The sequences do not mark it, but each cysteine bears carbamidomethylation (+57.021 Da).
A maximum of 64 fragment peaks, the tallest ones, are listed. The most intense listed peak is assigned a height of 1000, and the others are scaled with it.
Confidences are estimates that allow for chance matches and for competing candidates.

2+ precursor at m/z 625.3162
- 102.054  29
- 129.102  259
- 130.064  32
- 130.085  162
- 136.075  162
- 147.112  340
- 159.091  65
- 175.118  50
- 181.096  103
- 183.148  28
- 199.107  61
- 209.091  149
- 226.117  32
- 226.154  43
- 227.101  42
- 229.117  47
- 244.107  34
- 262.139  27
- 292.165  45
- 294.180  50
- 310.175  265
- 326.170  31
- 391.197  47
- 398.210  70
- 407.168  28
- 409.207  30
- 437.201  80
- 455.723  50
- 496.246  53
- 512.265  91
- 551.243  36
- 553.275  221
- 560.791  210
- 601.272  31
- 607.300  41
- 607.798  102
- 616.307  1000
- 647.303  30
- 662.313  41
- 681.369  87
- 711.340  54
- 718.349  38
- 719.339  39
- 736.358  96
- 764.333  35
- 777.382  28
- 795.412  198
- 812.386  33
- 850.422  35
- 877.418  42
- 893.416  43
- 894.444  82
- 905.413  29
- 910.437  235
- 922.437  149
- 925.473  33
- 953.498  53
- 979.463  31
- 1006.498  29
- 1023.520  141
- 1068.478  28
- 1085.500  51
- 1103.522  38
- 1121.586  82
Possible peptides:
- EPLDNKGWYK: firm, 99%
Molecular formula: C58H84N14O17; Calculated monoisotopic mass: 1248.6139 Da; Matched intensity: 77%; Cleavages seen: 8 of 9; Measured neutral mass: 1248.618 Da
Ion assignments: 102.054: a1 | 129.102: y1-H2O | 130.085: y1-NH3 | 136.075: Imm-Y | 147.112: y1 | 159.091: Imm-W | 199.107: a2 | 209.091: b2-H2O | 227.101: b2 | 229.117: LD internal | 244.107: GW internal | 292.165: y2-H2O | 310.175: y2 | 326.170: PLD internal | 398.210: y6(2+) | 407.168: GWY internal | 437.201: b4-H2O | 455.723: y7(2+) | 512.265: y8(2+) | 551.243: b5-H2O | 553.275: y4 | 560.791: y9(2+) | 616.307: prec-H2O(2+) | 681.369: y5 | 736.358: b7-H2O | 795.412: y6 | 893.416: y7-NH3 | 910.437: y7 | 922.437: b8-H2O | 1006.498: y8-NH3 | 1023.520: y8 | 1085.500: b9-H2O | 1103.522: b9

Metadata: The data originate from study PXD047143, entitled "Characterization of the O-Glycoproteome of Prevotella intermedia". organism=Prevotella intermedia ATCC 25611 = DSM 20706. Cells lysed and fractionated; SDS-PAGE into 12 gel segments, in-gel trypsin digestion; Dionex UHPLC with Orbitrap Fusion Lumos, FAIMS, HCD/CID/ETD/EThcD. Conditions of this sample: strain: ATCC 25611. Enzyme: trypsin. Mass spectrometer used: Orbitrap Fusion Lumos.